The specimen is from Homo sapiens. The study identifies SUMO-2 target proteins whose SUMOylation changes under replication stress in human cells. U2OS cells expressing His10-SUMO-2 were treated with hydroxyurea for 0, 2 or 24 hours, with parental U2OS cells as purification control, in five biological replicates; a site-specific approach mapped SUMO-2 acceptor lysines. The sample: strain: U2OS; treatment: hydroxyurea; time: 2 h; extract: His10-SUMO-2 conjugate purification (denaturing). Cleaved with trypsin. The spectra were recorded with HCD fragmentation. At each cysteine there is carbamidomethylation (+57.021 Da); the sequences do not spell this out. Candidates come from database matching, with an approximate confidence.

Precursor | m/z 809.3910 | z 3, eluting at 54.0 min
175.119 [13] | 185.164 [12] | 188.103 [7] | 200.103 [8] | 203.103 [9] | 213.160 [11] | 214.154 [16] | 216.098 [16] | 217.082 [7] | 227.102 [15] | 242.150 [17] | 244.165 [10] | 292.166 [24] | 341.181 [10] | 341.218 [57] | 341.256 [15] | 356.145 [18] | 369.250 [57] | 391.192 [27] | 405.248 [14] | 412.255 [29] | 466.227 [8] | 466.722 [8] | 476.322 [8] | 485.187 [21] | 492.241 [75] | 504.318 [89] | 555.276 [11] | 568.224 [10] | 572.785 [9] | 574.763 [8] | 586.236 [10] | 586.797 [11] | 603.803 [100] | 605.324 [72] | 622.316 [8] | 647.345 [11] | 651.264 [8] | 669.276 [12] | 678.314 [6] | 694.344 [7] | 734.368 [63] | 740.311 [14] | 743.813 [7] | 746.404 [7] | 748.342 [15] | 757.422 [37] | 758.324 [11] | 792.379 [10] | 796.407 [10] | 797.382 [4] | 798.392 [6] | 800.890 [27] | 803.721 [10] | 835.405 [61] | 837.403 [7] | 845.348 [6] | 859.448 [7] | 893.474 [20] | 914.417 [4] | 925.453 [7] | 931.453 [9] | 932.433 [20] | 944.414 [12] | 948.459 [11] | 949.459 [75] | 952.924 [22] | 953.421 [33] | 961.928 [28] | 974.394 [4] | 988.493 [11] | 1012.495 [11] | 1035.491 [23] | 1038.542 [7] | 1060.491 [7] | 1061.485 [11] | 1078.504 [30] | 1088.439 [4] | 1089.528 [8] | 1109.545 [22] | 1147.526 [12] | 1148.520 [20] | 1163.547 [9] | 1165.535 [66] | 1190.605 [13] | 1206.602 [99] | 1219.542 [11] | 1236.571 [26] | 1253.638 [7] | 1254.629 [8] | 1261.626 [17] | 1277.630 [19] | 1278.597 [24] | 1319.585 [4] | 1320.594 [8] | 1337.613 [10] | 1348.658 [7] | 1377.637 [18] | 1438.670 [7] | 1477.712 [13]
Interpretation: YKLVPEEETTASENTEITSER
Match confidence: very high
Modifications: none
Explained intensity: 57%
Protein match: Remodeling and spacing factor 1 (RSF1, Q96T23)
Taxon: Homo sapiens
Measured neutral mass: 2425.151 Da
Residues whose order the peaks leave open: Y1-K2, P5-E7, S19-E20
Annotated peaks: {"y1": 175.12, "int LV-CO": 185.16, "int NT-CO": 188.10, "int TT": 203.10, "int LV": 213.16, "int NT": 216.10, "int SE": 217.08, "int PE": 227.10, "b2": 292.17, "int KLV": 341.26, "int PEE": 356.15, "y3": 391.19, "b3": 405.25, "y8-H2O²⁺": 466.23, "y8-NH3²⁺": 466.72, "a4": 476.32, "int PEEE": 485.19, "y4": 492.24, "b4": 504.32, "y10-NH3²⁺": 574.76, "int PEEET": 586.24, "b10-H2O²⁺": 586.80, "y5": 605.32, "b11-H2O²⁺": 622.32, "y6": 734.37, "precursor-NH3³⁺": 803.72, "y7": 835.41, "b7": 859.45, "y8-H2O": 931.45, "y8-NH3": 932.43, "y8": 949.46, "y17-H2O²⁺": 952.92, "y17-NH3²⁺": 953.42, "y17²⁺": 961.93, "b8": 988.49, "y9-H2O": 1060.49, "y9-NH3": 1061.49, "y9": 1078.50, "b9": 1089.53, "y10-H2O": 1147.53, "y10-NH3": 1148.52, "y10": 1165.54, "b10": 1190.61, "y11-NH3": 1219.54, "y11": 1236.57, "b11": 1261.63, "y12-H2O": 1319.59, "y12-NH3": 1320.59, "y12": 1337.61, "b12": 1348.66, "y13": 1438.67, "b13": 1477.71}